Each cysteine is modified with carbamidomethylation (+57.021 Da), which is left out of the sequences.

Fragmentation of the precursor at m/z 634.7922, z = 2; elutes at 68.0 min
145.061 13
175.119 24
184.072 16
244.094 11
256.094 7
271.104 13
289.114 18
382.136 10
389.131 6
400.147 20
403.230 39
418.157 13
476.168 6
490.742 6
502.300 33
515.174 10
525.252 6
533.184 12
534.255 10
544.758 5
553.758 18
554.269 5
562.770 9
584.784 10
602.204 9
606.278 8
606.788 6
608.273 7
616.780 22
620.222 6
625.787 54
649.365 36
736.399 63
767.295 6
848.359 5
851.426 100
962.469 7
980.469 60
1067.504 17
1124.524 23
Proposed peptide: GSGSEDSFVK[+100.0160]R 0.99
Modified residues: succinylation on K10; Calculated monoisotopic mass: 1267.5681 Da; Error: +1.4 ppm; Cleavages seen: 10 of 10; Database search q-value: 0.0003; From protein: F(1)-ATPase inhibitor IF(1), mitochondrial (INH1, P01097); Protein's organism: Saccharomyces cerevisiae; Residues whose order the peaks leave open: none
Peak labels: {"b2": 145.06, "y1": 175.12, "b3-H2O": 184.07, "b4-H2O": 271.10, "b4": 289.11, "internal GSED": 389.13, "b5-H2O": 400.15, "y2": 403.23, "b5": 418.16, "y7²⁺": 490.74, "y3": 502.30, "b6-H2O": 515.17, "y8-H2O²⁺": 525.25, "b6": 533.18, "y8²⁺": 534.26, "y9-H2O²⁺": 553.76, "y9²⁺": 562.77, "b7-H2O": 602.20, "y10²⁺": 606.28, "b7": 620.22, "precursor-H2O²⁺": 625.79, "y4": 649.37, "y5": 736.40, "y6": 851.43, "y7": 980.47, "y8": 1067.50, "y9": 1124.52}

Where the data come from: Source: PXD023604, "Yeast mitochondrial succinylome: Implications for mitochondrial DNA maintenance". Taxon: Saccharomyces cerevisiae. The sample: material: mitochondria (mitoplasts); genotype: wild type; extract: anti-succinyllysine enrichment. Cleavage enzyme: trypsin. These are HCD spectra acquired on LTQ Orbitrap Elite.